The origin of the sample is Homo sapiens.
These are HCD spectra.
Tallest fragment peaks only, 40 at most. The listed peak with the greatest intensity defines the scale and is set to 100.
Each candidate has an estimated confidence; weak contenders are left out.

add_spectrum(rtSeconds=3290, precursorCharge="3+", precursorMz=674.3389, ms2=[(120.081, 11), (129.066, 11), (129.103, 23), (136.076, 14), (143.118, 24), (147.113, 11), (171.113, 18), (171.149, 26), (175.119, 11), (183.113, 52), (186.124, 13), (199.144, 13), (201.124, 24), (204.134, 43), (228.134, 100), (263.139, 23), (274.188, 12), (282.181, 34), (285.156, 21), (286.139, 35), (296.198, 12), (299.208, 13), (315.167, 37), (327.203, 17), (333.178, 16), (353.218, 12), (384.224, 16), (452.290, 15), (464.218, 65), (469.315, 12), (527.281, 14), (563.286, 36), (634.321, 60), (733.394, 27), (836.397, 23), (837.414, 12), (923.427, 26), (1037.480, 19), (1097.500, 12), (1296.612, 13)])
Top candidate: AVVGIDLGTTNSC(+57.02)VAVMEGK
Reliability: very high
Molecular formula: C84H145N23O30S2 | Monoisotopic mass: 2019.9969 Da | Bonds covered: 9 of 19 | Protein match: Stress-70 protein, mitochondrial (HSPA9, P38646) | Location: 54-73 | Taxon: Homo sapiens | Neutral mass: 2019.995 Da | Stretches of unproven order: A1-V2, V3-G4, I5-C13
Peak assignments: [(147.11, "y1"), (204.13, "y2"), (333.18, "y3"), (464.22, "y4"), (563.29, "y5"), (634.32, "y6"), (733.39, "y7"), (171.11, "b2"), (327.20, "b4"), (129.10, "y1-18"), (186.12, "y2-18"), (315.17, "y3-18"), (143.12, "a2"), (299.21, "a4"), (286.14, "int GID")]